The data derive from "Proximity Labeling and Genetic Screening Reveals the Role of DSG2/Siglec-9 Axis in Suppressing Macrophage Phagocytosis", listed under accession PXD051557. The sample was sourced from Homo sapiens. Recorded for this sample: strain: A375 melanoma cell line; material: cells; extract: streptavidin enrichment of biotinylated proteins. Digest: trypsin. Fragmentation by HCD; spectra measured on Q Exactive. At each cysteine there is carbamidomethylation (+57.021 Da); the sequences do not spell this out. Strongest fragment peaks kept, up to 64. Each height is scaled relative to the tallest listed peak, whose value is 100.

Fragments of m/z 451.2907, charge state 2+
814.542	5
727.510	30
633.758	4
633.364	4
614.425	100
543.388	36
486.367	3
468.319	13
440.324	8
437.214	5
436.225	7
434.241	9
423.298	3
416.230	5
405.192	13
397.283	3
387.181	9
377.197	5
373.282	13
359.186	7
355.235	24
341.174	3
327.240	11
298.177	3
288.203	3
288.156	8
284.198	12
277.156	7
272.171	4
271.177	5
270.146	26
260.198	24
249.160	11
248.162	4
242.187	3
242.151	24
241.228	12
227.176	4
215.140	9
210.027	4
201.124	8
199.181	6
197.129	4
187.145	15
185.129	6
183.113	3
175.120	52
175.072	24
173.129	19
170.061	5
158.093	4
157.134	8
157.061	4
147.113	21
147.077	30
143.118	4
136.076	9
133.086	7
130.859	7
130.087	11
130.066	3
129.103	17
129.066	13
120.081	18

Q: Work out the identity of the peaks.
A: 614.425 y6 | 543.388 y5 | 147.077 a2 | 727.510 y7 | 270.146 b3-H2O | 175.072 b2 | 242.151 internal IAG | 260.198 y2 | 355.235 internal IAGL | 147.113 y1 | 173.129 internal SI-CO | 129.103 y1-H2O | 129.066 internal AG | 373.282 y3 | 284.198 internal GLL | 130.087 y1-NH3 | 288.156 b3 | 157.134 internal IA-CO | 201.124 internal SI | 185.129 internal IA | 199.181 internal LL-CO | 814.542 y8 | 157.061 b2-H2O | 227.176 internal LL | 486.367 y4 | 397.283 internal GLLL | 242.187 y2-H2O | 183.113 internal SI-H2O

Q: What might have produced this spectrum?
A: SSIAGLLLK (near certain)

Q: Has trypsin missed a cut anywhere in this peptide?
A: No missed cleavages.

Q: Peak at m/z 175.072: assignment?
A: The signal at m/z 175.072 corresponds to b2, namely the first 2 residues (SS), charge 1+.

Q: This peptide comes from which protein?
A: Plectin (PLEC, Q15149), residues 2833 to 2841.

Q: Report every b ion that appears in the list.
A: b2 and b3.